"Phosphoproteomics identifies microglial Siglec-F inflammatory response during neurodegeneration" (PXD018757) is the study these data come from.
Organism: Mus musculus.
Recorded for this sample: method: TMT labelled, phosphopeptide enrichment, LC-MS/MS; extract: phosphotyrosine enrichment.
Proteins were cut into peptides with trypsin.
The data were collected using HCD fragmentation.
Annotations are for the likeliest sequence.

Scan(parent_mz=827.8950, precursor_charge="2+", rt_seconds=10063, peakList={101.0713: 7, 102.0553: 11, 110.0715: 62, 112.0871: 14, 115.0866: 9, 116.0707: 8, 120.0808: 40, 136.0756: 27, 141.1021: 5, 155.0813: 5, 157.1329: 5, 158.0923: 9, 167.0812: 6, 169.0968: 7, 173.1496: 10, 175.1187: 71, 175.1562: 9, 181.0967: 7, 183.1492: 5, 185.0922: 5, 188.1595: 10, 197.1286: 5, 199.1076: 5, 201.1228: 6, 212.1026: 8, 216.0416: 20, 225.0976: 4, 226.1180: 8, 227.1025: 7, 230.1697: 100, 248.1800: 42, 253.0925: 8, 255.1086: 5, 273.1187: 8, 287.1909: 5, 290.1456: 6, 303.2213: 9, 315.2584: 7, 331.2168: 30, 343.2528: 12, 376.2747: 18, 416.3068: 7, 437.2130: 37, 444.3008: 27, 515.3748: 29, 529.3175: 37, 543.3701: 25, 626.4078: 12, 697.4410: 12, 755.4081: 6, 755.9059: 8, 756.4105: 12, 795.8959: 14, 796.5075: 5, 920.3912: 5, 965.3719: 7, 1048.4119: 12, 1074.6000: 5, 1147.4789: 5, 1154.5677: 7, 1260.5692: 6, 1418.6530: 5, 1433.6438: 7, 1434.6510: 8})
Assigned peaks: 175.1187 (y1) | 290.1456 (y2) | 437.2130 (y3) | 965.3719 (y7) | 331.2168 (b1) | 444.3008 (b2) | 543.3701 (b3) | 158.0923 (y1-NH3) | 273.1187 (y2-NH3) | 1048.4119 (y8-CH4SO) | 1147.4789 (y9-CH4SO) | 1260.5692 (y10-CH4SO) | 626.4078 (b4-CH4SO) | 697.4410 (b5-CH4SO) | 796.5075 (b6-CH4SO) | 1154.5677 (b8-CH4SO) | 303.2213 (a1) | 416.3068 (a2) | 515.3748 (a3) | 112.0871 (imm(R-NH3)) | 120.0808 (imm(F)) | 136.0756 (imm(Y)) | 216.0416 (imm(Y(ph))) | 230.1697 (cleaved tag)
ID: [+229.1629]-TLVM[+15.9949]AVY[+79.9663]DFDR
Confidence in the match: 99%
PTMs: a TMT 6/10/11-plex tag on the N-terminus, oxidation on M4 and phosphorylation on Y7; Monoisotopic mass: 1653.7677 Da; Bond coverage: 7 of 10; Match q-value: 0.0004; Taxon: Mus musculus; Measured neutral mass: 1653.775 Da; Order taken from the database: A5-D8